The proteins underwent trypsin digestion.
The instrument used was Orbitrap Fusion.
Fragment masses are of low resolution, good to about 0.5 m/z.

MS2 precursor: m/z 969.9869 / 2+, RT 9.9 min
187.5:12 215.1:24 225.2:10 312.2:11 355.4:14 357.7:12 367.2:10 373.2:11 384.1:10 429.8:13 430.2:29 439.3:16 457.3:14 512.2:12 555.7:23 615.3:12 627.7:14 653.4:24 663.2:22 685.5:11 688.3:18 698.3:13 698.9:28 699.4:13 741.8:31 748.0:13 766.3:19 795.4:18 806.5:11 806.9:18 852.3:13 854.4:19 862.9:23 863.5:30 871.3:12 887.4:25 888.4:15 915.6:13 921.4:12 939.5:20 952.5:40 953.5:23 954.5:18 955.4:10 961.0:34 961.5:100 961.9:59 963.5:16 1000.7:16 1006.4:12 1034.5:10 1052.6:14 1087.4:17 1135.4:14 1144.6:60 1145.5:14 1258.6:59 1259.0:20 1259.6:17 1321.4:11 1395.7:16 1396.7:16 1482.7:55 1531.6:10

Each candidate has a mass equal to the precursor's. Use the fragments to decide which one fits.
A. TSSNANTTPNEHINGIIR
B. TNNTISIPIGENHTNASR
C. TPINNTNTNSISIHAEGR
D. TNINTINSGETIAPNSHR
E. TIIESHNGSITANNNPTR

Chosen: E (TIIESHNGSITANNNPTR). The number of matched b and y ions is 3 for A, 5 for B, 3 for C, 7 for D and 18 for E.

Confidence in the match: very high
Peak annotations: 373.2 -> y3, 887.4 -> y8, 1144.6 -> y11, 1258.6 -> y12, 1395.7 -> y13, 1482.7 -> y14, 741.8 -> y14²⁺, 806.5 -> y15²⁺, 862.9 -> y16²⁺, 215.1 -> b2, 457.3 -> b4, 795.4 -> b7, 852.3 -> b8, 939.5 -> b9, 1052.6 -> b10, 439.3 -> b4-H2O, 663.2 -> b6-H2O, 921.4 -> b9-H2O, 1034.5 -> b10-H2O, 653.4 -> a6, 698.3 -> y6-NH3 or y13²⁺, 961.0 -> parent-H2O²⁺, 961.9 -> parent-NH3²⁺, 888.4 -> y8 iso1, 1145.5 -> y11 iso1, 1396.7 -> y13 iso1